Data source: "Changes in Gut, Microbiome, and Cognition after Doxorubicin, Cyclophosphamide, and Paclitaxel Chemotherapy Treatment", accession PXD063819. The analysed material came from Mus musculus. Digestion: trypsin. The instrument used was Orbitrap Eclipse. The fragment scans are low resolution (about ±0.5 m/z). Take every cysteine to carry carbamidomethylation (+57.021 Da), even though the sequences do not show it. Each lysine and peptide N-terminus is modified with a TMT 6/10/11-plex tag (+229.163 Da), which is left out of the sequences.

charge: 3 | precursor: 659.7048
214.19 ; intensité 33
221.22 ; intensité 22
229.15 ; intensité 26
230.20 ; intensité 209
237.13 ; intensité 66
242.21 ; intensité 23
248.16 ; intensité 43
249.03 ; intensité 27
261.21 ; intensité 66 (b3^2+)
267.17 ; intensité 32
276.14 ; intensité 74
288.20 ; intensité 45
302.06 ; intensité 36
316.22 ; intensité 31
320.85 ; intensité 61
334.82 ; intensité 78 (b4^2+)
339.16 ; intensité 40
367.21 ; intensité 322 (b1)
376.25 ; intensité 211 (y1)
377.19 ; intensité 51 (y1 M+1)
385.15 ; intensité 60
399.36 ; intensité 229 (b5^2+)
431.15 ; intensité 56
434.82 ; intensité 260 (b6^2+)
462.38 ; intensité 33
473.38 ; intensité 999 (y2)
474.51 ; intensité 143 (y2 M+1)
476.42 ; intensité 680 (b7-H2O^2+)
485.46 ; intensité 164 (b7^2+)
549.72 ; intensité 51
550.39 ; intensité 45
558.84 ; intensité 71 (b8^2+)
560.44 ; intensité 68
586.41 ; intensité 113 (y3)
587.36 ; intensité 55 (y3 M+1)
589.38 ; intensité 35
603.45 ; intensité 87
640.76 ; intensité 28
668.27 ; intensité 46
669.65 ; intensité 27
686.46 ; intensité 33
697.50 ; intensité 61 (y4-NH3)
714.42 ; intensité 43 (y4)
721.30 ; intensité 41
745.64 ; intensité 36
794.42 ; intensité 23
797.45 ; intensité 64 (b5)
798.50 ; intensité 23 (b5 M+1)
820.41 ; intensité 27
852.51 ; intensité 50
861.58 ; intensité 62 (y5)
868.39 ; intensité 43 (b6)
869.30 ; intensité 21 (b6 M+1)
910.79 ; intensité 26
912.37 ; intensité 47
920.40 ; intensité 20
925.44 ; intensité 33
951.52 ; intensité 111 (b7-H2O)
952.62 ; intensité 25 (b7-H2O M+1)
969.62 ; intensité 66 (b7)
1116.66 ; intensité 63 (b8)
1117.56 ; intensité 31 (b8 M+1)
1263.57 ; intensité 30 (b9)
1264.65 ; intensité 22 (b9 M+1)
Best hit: HPGFEATFFQLPK
Confidence: 99%
Other candidates: none found
Modified residues: only the fixed ones
Calculated mass: 1976.0926 Da
Precursor error: +0.0 ppm
Cleavages seen: 11 of 12
Protein's organism: Mus musculus
Residues the ladder does not order: P2-G3